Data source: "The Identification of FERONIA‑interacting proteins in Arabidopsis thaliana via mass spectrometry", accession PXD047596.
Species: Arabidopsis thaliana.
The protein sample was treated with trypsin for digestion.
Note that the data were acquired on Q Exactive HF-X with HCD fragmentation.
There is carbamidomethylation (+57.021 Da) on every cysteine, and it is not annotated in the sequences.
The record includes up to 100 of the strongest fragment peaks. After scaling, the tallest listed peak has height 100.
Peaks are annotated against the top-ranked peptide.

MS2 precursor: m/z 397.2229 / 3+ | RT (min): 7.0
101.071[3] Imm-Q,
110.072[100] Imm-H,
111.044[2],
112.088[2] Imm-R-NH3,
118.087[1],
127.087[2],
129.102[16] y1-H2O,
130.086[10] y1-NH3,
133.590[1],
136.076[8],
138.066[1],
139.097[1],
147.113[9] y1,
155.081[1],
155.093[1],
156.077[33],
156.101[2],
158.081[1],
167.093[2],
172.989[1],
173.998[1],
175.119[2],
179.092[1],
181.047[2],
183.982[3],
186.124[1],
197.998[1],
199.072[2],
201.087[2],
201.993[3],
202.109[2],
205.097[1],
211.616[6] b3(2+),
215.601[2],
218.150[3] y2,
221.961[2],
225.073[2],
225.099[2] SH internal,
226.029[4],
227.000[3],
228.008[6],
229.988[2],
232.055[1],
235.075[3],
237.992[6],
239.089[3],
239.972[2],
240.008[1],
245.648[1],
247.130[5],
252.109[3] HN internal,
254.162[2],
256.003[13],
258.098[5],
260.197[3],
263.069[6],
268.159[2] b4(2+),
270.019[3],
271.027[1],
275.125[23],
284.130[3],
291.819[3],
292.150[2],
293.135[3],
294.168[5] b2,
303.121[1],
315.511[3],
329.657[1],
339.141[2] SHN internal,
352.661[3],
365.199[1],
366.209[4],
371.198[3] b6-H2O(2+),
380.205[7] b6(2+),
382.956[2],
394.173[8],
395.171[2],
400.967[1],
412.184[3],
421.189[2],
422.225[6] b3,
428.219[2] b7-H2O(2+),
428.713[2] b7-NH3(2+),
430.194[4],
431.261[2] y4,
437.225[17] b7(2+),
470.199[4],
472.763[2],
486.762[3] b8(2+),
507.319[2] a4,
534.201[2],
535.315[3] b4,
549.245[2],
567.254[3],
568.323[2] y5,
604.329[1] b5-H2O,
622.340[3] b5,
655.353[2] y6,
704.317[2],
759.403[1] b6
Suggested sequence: RHQLSHNVAK
Certainty: 0.99
Modified residues: none | Formula: C50H84N20O14 | Calculated monoisotopic mass: 1188.6476 Da | Precursor mass error: -0.6 ppm | Explained intensity: 48% | Cleavages seen: 8 of 9 | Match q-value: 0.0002 | Observed mass: 1188.647 Da